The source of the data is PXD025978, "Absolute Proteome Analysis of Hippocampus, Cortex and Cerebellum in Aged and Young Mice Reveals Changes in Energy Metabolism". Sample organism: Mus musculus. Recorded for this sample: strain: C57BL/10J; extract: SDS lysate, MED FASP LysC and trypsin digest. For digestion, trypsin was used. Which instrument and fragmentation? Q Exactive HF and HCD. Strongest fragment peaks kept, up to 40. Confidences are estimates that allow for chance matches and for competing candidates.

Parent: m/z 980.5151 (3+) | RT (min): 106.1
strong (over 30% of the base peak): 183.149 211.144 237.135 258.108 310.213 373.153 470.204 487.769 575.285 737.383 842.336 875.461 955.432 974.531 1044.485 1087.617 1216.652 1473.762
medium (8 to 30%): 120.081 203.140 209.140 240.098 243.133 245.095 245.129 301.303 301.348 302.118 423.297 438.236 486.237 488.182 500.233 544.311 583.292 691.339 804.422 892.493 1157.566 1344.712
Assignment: HVPEEVLAVLEQEPIVLPAWDPM(ox)GALA
ID confidence: good, 90%
Competing matches: HVPEEVLAVLEQEPIVLPAWDP(ox)MGALA (speculative, 10%)
Molecular formula: C135H211N31O40S
Precursor mass error: +2.9 ppm
Matched intensity: 84%
Source protein: Bleomycin hydrolase (Blmh, Q8R016)
Neutral mass: 2938.523 Da
Fragment assignments (best match): b9 at 974.531, y6 at 575.285, b8 at 875.461, b13 at 1473.762, y10 at 1044.485, internal-PI at 211.144, internal-PAWD at 470.204, b10 at 1087.617, b9++ at 487.769, internal-PIV at 310.213, internal-PI-CO at 183.149, b2 at 237.135, internal-EQ at 258.108, internal-AWD at 373.153, b11 at 1216.652, b13++ at 737.383, b7 at 804.422, internal-PM(ox)G at 302.118, internal-PM(ox)GAL at 486.237, internal-LE at 243.133, y2 at 203.140, b6 at 691.339, internal-LEQE at 500.233, b8++ at 438.236, internal-PM(ox) at 245.095, b10++ at 544.311, internal-EQ-H2O at 240.098, internal-PIVL at 423.297, a2 at 209.140, b12 at 1344.712, y11 at 1157.566